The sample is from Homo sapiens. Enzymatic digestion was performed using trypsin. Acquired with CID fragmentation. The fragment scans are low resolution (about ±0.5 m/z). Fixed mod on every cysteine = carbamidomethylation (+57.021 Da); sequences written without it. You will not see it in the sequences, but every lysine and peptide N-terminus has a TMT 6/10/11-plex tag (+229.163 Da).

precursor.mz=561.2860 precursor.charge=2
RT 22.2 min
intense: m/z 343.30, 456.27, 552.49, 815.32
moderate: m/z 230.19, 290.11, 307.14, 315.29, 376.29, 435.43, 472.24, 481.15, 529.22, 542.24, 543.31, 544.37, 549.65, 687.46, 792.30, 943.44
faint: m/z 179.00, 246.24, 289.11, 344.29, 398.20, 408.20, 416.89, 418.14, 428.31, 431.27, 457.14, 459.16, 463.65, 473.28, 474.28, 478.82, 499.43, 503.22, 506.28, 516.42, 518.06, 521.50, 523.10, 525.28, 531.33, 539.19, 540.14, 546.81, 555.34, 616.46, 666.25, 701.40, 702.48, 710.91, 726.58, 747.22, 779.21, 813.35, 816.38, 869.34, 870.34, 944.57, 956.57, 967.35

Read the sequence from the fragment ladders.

The precursor ion at m/z 561.2860 carries charge 2+, so its neutral mass is 1120.557 Da.

Starting from water plus a proton (19.018), the y series reads from the C-terminus:
y1 179.00: +159.98 = C(+57.02)
y2 307.14: +128.14 = Q
y3 435.43: +128.29 = Q
y4 506.28: +70.85 = A
y5 666.25: +159.97 = C(+57.02)
y6 779.21: +112.96 = L/I
Final y -> MH+: 342.35 = L/I with the terminal +229.16

Stepping through the b ions from the N-terminus, beginning from a proton (1.007):
b1 343.30: +342.29 = L/I with the terminal +229.16
b2 456.27: +112.97 = L/I
b3 616.46: +160.19 = C(+57.02)
b4 687.46: +71.00 = A
b5 815.32: +127.86 = Q
b6 943.44: +128.12 = Q
Last b ion to whole peptide (MH+, less water): 160.11 = C(+57.02)

The matching sequence is IICAQQC, which has a calculated mass of 1120.557 Da. Caveat: nothing in these steps tells L from I.

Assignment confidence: 99%
Ion assignments: 456.27 is b2 | 343.30 is b1 | 815.32 is b5 | 552.49 is parent-H2O++ | 943.44 is b6 | 435.43 is y3 | 307.14 is y2 | 315.29 is a1 | 687.46 is b4 | 290.11 is y2-NH3 | 666.25 is y5 | 289.11 is y2-H2O | 179.00 is y1 | 616.46 is b3 | 428.31 is a2 | 816.38 is b5 isotope | 457.14 is b2 isotope | 506.28 is y4 | 944.57 is b6 isotope | 418.14 is y3-NH3 | 779.21 is y6